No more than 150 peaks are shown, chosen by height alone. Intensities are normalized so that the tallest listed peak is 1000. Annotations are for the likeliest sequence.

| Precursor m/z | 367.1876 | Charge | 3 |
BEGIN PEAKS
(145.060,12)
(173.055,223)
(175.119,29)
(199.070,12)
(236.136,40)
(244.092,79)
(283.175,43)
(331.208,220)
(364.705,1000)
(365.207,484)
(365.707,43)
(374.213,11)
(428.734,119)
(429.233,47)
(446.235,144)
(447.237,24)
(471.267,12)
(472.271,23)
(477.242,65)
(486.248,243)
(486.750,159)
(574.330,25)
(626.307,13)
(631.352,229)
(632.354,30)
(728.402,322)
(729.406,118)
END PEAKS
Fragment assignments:
175.119,y1
331.208,y3
446.235,y4
574.330,y5
631.352,y6
728.402,y7
364.705,y7++
428.734,y9++
486.248,y10++
244.092,b3
477.242,y10-H2O++
145.060,internal DG-CO
173.055,internal DG
283.175,internal PGK
365.207,y7++ isotope
365.707,y7++ 2nd isotope
429.233,y9++ isotope
447.237,y4 isotope
486.750,y10++ isotope
632.354,y6 isotope
729.406,y7 isotope
Putative IDs:
- GADGAPGKDGVR	confident, 99%
Mods: none | Calculated mass: 1098.5418 Da | Cleavages seen: 8 of 11 | Neutral mass: 1098.541 Da | Order not fixed by the main ion series: G1-A2, G4-A5, G10-V11

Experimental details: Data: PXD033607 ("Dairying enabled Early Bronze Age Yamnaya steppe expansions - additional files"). Dental calculus extracted with a modified single-pot solid-phase-enhanced sample preparation (SP3), trypsin digestion, label-free LC-MS/MS on Q Exactive / Q Exactive HF. The protease here was trypsin. These spectra were measured on Q Exactive HF.